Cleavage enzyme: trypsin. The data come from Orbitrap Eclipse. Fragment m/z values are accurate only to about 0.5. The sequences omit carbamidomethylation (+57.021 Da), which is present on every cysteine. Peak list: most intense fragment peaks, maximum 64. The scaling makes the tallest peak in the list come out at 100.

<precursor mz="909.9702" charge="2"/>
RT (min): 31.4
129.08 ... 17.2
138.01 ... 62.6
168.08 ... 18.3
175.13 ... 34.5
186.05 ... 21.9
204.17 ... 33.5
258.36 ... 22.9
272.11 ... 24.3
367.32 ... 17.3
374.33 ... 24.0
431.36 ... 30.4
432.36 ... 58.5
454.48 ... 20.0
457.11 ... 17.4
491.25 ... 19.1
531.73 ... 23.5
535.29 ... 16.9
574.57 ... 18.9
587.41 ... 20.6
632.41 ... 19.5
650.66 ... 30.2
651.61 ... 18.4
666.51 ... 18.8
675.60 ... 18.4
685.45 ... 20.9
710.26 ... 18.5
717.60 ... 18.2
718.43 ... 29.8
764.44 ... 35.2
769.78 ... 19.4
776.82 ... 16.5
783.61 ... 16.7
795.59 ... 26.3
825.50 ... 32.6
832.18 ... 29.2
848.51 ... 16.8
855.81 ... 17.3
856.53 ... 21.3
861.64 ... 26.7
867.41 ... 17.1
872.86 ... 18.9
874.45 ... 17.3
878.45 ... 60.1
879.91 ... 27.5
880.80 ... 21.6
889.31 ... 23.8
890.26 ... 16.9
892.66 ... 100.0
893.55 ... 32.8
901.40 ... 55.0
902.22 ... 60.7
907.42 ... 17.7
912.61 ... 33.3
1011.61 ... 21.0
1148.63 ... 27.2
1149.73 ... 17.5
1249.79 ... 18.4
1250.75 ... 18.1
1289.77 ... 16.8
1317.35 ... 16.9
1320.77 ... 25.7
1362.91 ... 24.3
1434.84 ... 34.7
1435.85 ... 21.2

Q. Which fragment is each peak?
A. 175.13 = y1 +R, 491.25 = y4 +TSK, 783.61 = y6 +YE, 912.61 = y7 +E, 1011.61 = y8 +V, 1148.63 = y9 +H, 1249.79 = y10 +T, 1320.77 = y11 +A, 1434.84 = y12 +N, 272.11 = b3 +GIT, 907.42 = b9, 454.48 = b9++, 367.32 = b4-H2O, 901.40 = p-H2O++, 1149.73 = y9 iso1, 1250.75 = y10 iso1, 1435.85 = y12 iso1

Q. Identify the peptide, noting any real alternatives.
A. GITINATHVEYETSKR
Chance of being right: 99%